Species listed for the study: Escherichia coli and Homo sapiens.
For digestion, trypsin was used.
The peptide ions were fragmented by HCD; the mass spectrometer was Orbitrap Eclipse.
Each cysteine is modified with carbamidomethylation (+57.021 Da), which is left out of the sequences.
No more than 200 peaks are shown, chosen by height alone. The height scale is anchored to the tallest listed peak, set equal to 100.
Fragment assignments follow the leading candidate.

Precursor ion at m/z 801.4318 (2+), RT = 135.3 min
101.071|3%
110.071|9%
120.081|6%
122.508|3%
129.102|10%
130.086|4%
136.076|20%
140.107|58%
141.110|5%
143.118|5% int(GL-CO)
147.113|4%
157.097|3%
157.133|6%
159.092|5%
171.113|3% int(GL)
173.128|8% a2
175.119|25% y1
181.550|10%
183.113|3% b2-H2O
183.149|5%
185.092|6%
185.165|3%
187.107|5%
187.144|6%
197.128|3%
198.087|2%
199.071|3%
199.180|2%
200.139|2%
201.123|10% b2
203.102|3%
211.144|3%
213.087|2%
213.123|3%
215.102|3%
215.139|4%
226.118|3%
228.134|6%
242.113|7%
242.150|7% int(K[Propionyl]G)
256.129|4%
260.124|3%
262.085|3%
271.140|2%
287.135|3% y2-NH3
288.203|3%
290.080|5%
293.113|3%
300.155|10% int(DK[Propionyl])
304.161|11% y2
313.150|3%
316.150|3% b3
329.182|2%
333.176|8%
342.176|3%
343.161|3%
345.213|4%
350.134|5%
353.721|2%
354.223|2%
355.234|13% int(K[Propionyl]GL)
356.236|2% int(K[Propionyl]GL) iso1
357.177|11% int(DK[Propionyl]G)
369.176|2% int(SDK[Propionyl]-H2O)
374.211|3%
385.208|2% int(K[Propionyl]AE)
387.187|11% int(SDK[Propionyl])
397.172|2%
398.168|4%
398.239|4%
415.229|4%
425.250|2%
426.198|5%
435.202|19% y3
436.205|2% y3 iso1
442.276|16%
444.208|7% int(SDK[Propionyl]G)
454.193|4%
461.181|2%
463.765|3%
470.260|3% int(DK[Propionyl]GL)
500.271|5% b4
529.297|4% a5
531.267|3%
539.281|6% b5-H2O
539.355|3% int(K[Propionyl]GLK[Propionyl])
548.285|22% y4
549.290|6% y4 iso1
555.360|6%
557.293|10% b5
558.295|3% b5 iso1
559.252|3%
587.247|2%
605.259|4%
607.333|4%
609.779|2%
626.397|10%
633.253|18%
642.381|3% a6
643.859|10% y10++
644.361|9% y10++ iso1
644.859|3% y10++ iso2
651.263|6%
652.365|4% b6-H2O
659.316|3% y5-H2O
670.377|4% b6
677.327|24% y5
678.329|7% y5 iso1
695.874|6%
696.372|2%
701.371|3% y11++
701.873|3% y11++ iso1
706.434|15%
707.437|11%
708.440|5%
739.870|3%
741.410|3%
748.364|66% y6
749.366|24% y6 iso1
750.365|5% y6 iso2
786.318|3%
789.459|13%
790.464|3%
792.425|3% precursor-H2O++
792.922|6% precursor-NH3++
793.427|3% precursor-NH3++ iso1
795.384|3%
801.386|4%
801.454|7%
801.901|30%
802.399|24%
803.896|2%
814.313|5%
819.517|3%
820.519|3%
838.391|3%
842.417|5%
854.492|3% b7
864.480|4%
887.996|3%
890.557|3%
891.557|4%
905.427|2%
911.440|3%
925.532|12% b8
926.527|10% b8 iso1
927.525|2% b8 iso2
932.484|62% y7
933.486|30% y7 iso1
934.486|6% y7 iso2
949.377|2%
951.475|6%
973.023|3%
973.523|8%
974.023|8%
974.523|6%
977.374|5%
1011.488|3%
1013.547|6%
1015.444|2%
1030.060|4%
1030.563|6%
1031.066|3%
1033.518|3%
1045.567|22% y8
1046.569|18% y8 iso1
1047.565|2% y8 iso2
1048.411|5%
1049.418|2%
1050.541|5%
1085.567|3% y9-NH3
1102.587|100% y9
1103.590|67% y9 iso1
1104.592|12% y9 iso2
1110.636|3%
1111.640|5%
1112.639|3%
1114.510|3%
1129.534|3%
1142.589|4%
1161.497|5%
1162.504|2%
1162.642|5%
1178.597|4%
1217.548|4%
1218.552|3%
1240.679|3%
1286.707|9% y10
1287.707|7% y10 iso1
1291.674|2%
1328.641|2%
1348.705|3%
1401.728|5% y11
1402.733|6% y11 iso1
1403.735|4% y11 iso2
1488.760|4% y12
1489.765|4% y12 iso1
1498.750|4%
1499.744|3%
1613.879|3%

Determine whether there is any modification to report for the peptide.
Yes. On the peptide: propionylation on K4 and propionylation on K7.

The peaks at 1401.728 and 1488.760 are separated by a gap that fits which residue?
The gap amounts to 87.032; the matching residue is serine (S) at residue mass 87.032.

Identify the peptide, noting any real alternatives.
LSDK[Propionyl]GLK[Propionyl]AELMER 0.90

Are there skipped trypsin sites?
No missed cleavages.

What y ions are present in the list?
y1, y2, y3, y4, y5, y6, y7, y8, y9, y10, y11 and y12.

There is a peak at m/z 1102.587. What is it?
What appears at m/z 1102.587 is y9, namely the last 9 residues (GLKAELMER), charge 1+.

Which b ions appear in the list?
b2, b3, b4, b5, b6, b7 and b8.